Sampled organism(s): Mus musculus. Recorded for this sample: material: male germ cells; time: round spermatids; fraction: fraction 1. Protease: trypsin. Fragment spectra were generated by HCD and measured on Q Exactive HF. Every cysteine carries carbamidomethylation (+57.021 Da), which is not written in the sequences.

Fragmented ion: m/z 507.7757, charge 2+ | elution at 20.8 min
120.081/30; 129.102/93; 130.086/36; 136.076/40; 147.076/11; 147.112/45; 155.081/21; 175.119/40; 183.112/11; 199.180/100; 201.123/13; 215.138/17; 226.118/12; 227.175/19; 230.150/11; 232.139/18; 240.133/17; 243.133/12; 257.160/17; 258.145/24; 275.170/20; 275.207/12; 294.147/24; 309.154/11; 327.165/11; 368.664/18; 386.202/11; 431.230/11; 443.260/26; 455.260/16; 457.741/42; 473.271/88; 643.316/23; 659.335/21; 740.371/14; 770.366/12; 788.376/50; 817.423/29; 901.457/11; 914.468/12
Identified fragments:
| m/z | ion |
|---|---|
| 129.102 | y1-H2O |
| 130.086 | y1-NH3 |
| 147.112 | y1 |
| 199.180 | a2 |
| 215.138 | internal IE-CO |
| 227.175 | b2 |
| 243.133 | internal IE |
| 257.160 | y2-H2O |
| 258.145 | y2-NH3 |
| 275.170 | y2 |
| 309.154 | internal PTQ-H2O |
| 327.165 | internal PTQ |
| 455.260 | y4-H2O |
| 473.271 | y4 |
| 659.335 | y6 |
| 770.366 | y7-H2O |
| 788.376 | y7 |
| 901.457 | y8 |
Sequence: IIEADPTQK (confidence 99%)
Modified residues: none | Molecular formula: C44H75N11O16 | Matched intensity: 58% | Backbone bonds with an ion: 6 of 8 | Protein: Centromere protein C (Cenpc, P49452) | Taxon: Mus musculus | Precursor neutral mass: 1013.537 Da | Order not shown by the fragments: A4-D5, P6-T7